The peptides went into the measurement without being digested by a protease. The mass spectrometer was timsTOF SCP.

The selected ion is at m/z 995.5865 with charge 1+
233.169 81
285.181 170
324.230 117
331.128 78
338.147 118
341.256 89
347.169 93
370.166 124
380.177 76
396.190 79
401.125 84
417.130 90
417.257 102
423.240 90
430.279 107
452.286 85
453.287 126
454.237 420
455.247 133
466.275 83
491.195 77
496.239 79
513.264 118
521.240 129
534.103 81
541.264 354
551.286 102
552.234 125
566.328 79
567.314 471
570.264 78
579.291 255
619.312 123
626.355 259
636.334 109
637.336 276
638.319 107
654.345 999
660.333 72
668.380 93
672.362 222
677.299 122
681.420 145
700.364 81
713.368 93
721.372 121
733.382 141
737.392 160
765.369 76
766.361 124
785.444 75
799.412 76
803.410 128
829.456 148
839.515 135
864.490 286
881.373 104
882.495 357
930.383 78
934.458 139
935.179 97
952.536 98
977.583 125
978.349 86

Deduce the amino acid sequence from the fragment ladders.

The precursor's neutral mass is 994.579 Da, given m/z 995.5865 and charge 1+.

With water plus a proton (19.018) as the starting point, the y ladder from the C-terminus reads:
y? 672.362: +653.344 = an unread stretch
y? 785.444: +113.082 = L/I
y? 882.495: +97.051 = P
Last y ion to MH+: 113.09 = L/I

The b ions, taken from the N-terminus, build up from a proton (1.007):
b? 324.230: +323.223 = an unread stretch
b? 452.286: +128.056 = Q
b? 567.314: +115.028 = D
b? 654.345: +87.031 = S
b? 864.490: +210.145 = perhaps L/I + P (order unknown)
Going from the last b ion to the whole peptide (MH+ minus water): 113.09 = L/I

That gives LPLQDS[210.145 Da]L; these steps do not settle the rest. L stands for leucine or isoleucine, which have the same mass.

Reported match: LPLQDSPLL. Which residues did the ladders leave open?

The gap of 210.145 is PL, calculated 210.137.
Whole peptide: calculated 994.570 Da, measured 994.579.

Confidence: near certain, 99%
Labelled peaks:
324.230 b3
331.128 internal QDS
452.286 b4
454.237 internal PLQD
455.247 internal PLQD 13C
541.264 internal PLQDS
567.314 b5
626.355 a6
636.334 b6-H2O
637.336 b6-NH3
638.319 internal PLQDSP
654.345 b6
672.362 y6
733.382 b7-H2O
785.444 y7
864.490 b8
882.495 y8
977.583 precursor-H2O